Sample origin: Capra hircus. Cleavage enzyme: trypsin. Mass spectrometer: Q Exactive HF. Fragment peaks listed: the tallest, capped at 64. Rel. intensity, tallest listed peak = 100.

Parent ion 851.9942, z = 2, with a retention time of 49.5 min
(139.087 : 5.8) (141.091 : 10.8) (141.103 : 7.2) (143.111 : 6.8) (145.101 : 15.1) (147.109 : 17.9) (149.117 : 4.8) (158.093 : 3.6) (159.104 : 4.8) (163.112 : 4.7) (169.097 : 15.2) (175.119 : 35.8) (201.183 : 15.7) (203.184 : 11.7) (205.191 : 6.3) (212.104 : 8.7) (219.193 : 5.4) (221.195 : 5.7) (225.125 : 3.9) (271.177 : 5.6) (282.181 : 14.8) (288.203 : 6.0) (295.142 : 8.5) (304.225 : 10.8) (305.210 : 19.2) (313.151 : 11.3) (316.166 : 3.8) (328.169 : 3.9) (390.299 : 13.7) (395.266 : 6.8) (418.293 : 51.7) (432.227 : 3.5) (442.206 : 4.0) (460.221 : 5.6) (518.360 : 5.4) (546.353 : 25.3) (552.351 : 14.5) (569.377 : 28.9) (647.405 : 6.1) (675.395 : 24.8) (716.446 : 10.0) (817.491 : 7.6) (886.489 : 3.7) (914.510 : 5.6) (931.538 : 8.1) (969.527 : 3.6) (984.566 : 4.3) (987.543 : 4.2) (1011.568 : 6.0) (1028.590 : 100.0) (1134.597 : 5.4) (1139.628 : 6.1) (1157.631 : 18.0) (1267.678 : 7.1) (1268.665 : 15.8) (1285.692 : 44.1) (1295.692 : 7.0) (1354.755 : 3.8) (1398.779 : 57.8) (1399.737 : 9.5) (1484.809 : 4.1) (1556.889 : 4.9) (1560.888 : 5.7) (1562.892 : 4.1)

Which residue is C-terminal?
R = arginine.

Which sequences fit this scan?
1) (itraq8)-IQEPNTFPAILR (confident)

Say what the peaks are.
int PA-CO 141.103; y1-NH3 158.093; int PA 169.097; y1 175.119; int PN 212.104; y2-NH3 271.177; int PAI 282.181; y2 288.203; int PNT-H2O 295.142; int PNT 313.151; int FPA 316.166; a1 390.299; int PAIL 395.266; b1 418.293; int PNTF 460.221; a2 518.360; b2 546.353; y5-NH3 552.351; y5 569.377; a3 647.405; b3 675.395; y6 716.446; y7 817.491; b5 886.489; y8-NH3 914.510; y8 931.538; b6-H2O 969.527; b6 987.543; y9-NH3 1011.568; y9 1028.590; y10-H2O 1139.628; y10 1157.631; y11-H2O 1267.678; y11-NH3 1268.665; y11 1285.692